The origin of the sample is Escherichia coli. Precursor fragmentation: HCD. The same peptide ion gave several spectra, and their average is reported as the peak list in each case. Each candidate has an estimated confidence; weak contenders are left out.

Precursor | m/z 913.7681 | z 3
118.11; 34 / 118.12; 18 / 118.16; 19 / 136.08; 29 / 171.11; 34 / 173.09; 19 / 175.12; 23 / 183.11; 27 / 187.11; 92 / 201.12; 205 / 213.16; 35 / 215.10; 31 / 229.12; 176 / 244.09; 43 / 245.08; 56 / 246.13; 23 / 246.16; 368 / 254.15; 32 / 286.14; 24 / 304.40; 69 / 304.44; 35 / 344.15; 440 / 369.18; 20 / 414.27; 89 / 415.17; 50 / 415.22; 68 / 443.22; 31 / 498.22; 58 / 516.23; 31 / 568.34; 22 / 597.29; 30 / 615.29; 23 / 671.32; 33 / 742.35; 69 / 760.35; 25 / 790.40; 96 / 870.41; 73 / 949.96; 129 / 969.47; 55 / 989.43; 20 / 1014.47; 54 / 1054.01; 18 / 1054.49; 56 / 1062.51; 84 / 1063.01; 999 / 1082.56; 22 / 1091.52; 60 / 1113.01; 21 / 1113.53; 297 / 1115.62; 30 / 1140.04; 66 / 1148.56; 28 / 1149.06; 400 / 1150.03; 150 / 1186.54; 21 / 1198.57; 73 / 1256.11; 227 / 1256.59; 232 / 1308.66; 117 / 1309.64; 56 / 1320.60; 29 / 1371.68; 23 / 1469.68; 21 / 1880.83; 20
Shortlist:
  VEDVATPEGFDRDPELVQAFYN[Deamidated]AR - 99%
PTMs: deamidation on N22 | Source protein: NAD-dependent protein deacylase (cobB, P75960) | Protein positions: 72-95
Peaks accounted for: 136.08 Imm-Y | 171.11 internal-VA | 173.09 internal-AT | 175.12 y1 | 187.11 internal-DV-CO | 201.12 a2 | 213.16 internal-LV | 215.10 internal-DV | 229.12 b2 | 245.08 internal-ED | 246.16 y2 | 286.14 internal-DVA | 344.15 b3 | 415.22 a4 | 443.22 b4 | 597.29 b6-H2O | 615.29 b6 | 671.32 y5 | 742.35 y6 | 790.40 y13++ | 870.41 y7 | 949.96 y16++ | 969.47 y8 | 1014.47 y17++ | 1054.01 y18-H2O++ | 1054.49 y18-NH3++ | 1063.01 y18++ | 1082.56 y9 | 1113.53 y19++ | 1140.04 y20-H2O++ | 1149.06 y20++ | 1198.57 y21++ | 1256.11 y22++ | 1256.59 y22++ isotope | 1308.66 y11 | 1320.60 y23++